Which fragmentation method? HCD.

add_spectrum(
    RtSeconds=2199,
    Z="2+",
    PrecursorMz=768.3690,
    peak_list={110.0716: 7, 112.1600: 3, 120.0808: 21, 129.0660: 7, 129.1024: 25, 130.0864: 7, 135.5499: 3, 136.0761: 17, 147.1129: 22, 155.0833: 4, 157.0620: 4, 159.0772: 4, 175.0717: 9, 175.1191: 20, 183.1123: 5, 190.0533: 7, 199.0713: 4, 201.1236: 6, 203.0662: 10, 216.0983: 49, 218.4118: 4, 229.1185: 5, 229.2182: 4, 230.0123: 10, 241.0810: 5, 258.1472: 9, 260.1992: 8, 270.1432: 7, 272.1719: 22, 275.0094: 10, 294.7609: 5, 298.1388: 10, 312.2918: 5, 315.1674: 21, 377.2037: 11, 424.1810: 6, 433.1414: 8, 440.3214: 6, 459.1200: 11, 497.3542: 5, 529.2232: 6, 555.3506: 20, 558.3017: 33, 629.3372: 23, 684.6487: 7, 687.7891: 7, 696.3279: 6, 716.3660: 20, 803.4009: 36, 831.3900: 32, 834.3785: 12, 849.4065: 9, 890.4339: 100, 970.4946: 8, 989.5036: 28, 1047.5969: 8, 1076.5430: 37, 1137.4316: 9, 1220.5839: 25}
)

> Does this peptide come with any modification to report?
No modification to report.

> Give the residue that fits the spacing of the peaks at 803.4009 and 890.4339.
Gap of 87.0330 observed, consistent with residue mass 87.0320 for serine (S).

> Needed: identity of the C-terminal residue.
Arginine, written R.

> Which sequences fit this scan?
SDLGSSVSSSAGQTPR
Certainty: 99%

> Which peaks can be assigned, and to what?
129.07 = AG internal | 159.08 = SA internal | 175.07 = a2 | 175.12 = y1 | 201.12 = DL-CO internal | 203.07 = b2 | 216.10 = SAG internal | 229.12 = DL internal | 258.15 = LGS internal | 272.17 = y2 | 298.14 = b3-H2O | 529.22 = b6-H2O | 558.30 = y5 | 629.34 = y6 | 716.37 = y7 | 803.40 = y8 | 890.43 = y9 | 989.50 = y10 | 1076.54 = y11 | 1220.58 = y13